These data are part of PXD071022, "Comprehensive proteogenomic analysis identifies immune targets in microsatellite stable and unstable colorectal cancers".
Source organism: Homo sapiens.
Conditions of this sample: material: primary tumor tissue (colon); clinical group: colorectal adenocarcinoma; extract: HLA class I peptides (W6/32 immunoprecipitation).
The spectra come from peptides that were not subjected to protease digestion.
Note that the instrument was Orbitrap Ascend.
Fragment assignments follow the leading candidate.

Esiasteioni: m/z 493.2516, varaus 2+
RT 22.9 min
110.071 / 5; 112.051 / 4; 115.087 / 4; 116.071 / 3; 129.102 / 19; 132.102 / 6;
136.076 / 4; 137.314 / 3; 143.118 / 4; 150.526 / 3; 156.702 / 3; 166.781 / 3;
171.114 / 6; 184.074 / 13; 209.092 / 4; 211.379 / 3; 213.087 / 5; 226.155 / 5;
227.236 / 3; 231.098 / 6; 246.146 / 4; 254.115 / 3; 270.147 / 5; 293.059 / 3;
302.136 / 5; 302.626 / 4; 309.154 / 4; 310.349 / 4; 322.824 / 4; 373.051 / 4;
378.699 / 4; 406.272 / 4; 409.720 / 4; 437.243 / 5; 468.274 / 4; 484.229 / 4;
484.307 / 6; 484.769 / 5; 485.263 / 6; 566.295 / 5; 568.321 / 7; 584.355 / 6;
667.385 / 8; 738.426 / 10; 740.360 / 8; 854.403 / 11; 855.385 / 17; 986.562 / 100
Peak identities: 132.10 -> y1 | 226.16 -> b2 | 246.15 -> y2 | 566.30 -> b6 | 740.36 -> b8 | 854.40 -> b9
Suggested sequence: KPPGGESSNL
Assignment confidence: high, 90%
PTMs: none; Formula: C41H68N12O16; Calculated mass: 984.4876 Da; Cleavages seen: 4 of 9; Taxon: Homo sapiens; Observed mass: 984.489 Da